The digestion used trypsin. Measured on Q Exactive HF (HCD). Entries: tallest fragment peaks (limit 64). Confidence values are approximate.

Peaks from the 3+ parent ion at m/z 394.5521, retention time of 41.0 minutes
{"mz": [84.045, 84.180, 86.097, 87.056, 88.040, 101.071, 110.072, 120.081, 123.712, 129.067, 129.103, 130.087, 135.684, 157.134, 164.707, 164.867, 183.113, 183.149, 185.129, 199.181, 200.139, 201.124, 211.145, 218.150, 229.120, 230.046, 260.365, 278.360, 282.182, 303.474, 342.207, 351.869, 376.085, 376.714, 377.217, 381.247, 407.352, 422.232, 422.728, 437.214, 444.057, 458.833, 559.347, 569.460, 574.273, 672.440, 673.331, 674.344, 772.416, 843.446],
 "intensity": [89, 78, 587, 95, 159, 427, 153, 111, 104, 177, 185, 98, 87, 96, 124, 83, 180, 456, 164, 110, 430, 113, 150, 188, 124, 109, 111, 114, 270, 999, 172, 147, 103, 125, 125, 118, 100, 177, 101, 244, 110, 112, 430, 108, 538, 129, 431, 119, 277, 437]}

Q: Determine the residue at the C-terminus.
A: The residue is aspartate (D).

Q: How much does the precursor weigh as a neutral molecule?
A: The neutral mass is 1180.634 Da, from (m/z − 1.00728) × 3.

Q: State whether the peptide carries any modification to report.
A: No, nothing to report.

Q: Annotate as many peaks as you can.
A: 437.214 y3 | 574.273 y4 | 673.331 y5 | 772.416 y6 | 843.446 y7 | 422.232 y7 2+ | 129.067 b2 | 101.071 a2 | 282.182 internal-APL | 381.247 internal-PLAV | 86.097 immonium L/I | 88.040 immonium D | 110.072 immonium H | 120.081 immonium F

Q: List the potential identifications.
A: GAPLAVVHFRD, probability 99%